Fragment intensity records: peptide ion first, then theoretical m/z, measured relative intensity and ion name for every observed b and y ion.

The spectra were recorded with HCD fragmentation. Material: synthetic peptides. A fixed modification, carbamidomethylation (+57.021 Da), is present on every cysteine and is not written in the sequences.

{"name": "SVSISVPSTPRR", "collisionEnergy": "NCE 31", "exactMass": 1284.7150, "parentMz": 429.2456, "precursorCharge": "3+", "mz_array": [175.1190, 187.1077, 274.1397, 357.2063, 406.7405, 428.2728, 450.2565, 506.7986, 550.3146, 616.3525, 713.4053, 812.4737, 899.5057], "intensity_array": [8, 19, 4, 43, 8, 2, 36, 11, 100, 3, 29, 2, 4], "assignment": ["y1", "b2", "b3", "y6²⁺", "y7²⁺", "y3", "y8²⁺", "y9²⁺", "y10²⁺", "y5", "y6", "y7", "y8"]}

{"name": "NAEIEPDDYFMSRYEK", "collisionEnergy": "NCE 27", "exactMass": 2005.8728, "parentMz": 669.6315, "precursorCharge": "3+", "mz_array": [147.1128, 186.0873, 315.1299, 428.2140, 439.2187, 480.7340, 557.2566, 562.2657, 595.3198, 619.7792, 677.2926, 682.3519, 725.8190, 790.3403, 813.3923, 846.8823, 911.4036, 946.9222, 960.4608, 1123.5240, 1238.5510, 1450.6307], "intensity_array": [6, 40, 31, 4, 2, 2, 2, 5, 2, 6, 3, 6, 100, 33, 6, 49, 50, 6, 5, 6, 2, 8], "assignment": ["y1", "b2", "b3", "b4", "y3", "y7²⁺", "b5", "y8²⁺", "y4", "y9²⁺", "y10²⁺", "y5", "y11²⁺", "y12²⁺", "y6", "y13²⁺", "y14²⁺", "y15²⁺", "y7", "y8", "y9", "y11"]}

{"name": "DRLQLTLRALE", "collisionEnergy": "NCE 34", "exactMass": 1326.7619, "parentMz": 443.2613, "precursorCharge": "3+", "mz_array": [148.0604, 257.1426, 261.1445, 272.1353, 313.6847, 364.2085, 385.2194, 488.2827, 498.8011, 513.2780, 534.3196, 590.8617, 601.3668, 626.3621, 702.4145, 727.4097, 815.4985], "intensity_array": [82, 13, 16, 20, 3, 13, 34, 25, 33, 100, 34, 18, 79, 28, 68, 4, 16], "assignment": ["y1", "b4²⁺", "y2", "b2", "b5²⁺", "b6²⁺", "b3", "y4", "b8²⁺", "b4", "b9²⁺", "b10²⁺", "y5", "b5", "y6", "b6", "y7"]}

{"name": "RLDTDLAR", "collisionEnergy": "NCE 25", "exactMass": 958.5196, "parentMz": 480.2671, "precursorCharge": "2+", "mz_array": [175.1190, 246.1561, 270.1924, 357.6927, 359.2401, 385.2194, 474.2671, 486.2671, 575.3148, 601.2940, 690.3417, 714.3781, 785.4152, 803.4258], "intensity_array": [34, 2, 4, 2, 97, 37, 2, 2, 36, 100, 6, 17, 32, 15], "assignment": ["y1", "y2", "b2", "b6²⁺", "y3", "b3", "y4", "b4", "y5", "b5", "y6", "b6", "b7", "y7"]}

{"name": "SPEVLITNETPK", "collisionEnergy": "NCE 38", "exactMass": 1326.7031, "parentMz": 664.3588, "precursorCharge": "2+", "mz_array": [147.1128, 185.0921, 244.1656, 314.1347, 345.2133, 413.2031, 474.2558, 526.2871, 588.2988, 689.3464, 802.4305, 915.5146, 983.5044, 1014.5830, 1143.6256], "intensity_array": [13, 57, 69, 100, 21, 26, 5, 11, 10, 33, 29, 33, 1, 15, 7], "assignment": ["y1", "b2", "y2", "b3", "y3", "b4", "y4", "b5", "y5", "y6", "y7", "y8", "b9", "y9", "y10"]}

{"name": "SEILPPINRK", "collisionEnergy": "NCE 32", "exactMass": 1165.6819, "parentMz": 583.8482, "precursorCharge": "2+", "mz_array": [217.0819, 314.2005, 330.1660, 362.7269, 419.2689, 443.2500, 627.3937, 724.4464, 837.5305, 950.6146], "intensity_array": [41, 3, 48, 42, 4, 4, 13, 100, 11, 4], "assignment": ["b2", "y5²⁺", "b3", "y6²⁺", "y7²⁺", "b4", "y5", "y6", "y7", "y8"]}

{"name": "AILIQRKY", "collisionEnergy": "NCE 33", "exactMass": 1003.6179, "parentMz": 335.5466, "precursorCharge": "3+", "mz_array": [182.0812, 185.1284, 297.6715, 310.1761, 354.2136, 410.7556, 466.2773, 594.3358, 707.4199, 820.5040], "intensity_array": [8, 6, 2, 6, 16, 9, 10, 100, 57, 8], "assignment": ["y1", "b2", "y4²⁺", "y2", "y5²⁺", "y6²⁺", "y3", "y4", "y5", "y6"]}